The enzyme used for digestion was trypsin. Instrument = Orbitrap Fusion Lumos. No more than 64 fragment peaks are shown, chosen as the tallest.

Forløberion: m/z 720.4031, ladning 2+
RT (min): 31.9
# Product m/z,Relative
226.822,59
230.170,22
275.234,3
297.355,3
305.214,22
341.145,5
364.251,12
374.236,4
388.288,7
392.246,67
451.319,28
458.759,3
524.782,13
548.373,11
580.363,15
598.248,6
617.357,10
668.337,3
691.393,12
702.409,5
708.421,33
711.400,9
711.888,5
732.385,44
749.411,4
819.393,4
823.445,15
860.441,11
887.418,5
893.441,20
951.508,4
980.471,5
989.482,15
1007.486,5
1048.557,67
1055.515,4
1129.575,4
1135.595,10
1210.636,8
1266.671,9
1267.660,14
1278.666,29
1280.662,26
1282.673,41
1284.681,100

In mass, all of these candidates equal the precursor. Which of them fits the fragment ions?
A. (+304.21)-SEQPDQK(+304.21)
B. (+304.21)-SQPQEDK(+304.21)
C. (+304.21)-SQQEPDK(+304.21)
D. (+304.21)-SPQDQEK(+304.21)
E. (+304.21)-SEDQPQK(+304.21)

Choose D, (+304.21)-SPQDQEK(+304.21). Matched b and y ion counts: 5 for A, 7 for B, 5 for C, 12 for D and 5 for E.

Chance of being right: 99%
Labelled peaks: 305.21 intact tag, 341.15 PQD internal, 364.25 a1+, 392.25 b1+, 451.32 y1+, 524.78 y6++, 580.36 y2+, 598.25 PQDQE internal, 617.36 b3+, 691.39 y3-NH3+, 708.42 y3+, 711.40 precursor-H2O++, 711.89 precursor-NH3++, 732.39 b4+, 823.45 y4+, 860.44 b5+, 951.51 y5+, 989.48 b6+, 1048.56 y6+